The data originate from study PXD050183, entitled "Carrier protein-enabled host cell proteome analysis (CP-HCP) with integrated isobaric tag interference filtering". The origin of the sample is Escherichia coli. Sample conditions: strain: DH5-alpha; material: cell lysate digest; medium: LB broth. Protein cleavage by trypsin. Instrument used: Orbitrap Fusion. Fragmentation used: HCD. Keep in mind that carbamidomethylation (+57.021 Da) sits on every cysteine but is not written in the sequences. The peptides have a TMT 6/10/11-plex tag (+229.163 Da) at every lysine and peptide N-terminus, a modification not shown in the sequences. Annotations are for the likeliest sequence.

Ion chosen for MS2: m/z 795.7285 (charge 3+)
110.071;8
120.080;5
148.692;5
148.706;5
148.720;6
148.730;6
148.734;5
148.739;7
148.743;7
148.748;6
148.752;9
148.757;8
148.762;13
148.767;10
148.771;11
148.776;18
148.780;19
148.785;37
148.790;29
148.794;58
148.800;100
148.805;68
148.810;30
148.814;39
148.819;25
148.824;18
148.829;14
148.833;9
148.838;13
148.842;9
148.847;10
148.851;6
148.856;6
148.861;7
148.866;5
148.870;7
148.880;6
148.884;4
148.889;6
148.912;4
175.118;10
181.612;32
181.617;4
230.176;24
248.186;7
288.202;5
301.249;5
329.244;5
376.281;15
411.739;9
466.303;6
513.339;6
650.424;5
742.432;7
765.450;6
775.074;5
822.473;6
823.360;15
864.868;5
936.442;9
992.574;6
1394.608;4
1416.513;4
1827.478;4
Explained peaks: 175.118 (y1 +R), 823.360 (y7), 936.442 (y8 +L), 329.244 (b1 +V), 466.303 (b2 +H), 650.424 (b4 +LA), 765.450 (b5 +D), 822.473 (b6 +G), 411.739 (b6++), 992.574 (b8 +LG), 301.249 (a1), 110.071 (H immonium)
Interpretation: VHLADGLGPDNMLSEEAMTR
P(correct): 0.90
Alternatives: n/a
Molecular formula: C97[13C]4H166N27[15N]O34S2
Monoisotopic mass: 2384.1667 Da
Mass error: -1.3 ppm
Bond coverage: 9 of 19
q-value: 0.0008
Protein match: Exopolyphosphatase (ppx, P0AFL8)
Position in protein: 45-64
Residues whose order the peaks leave open: L3-A4, L7-G8, P9-M12, S14-T19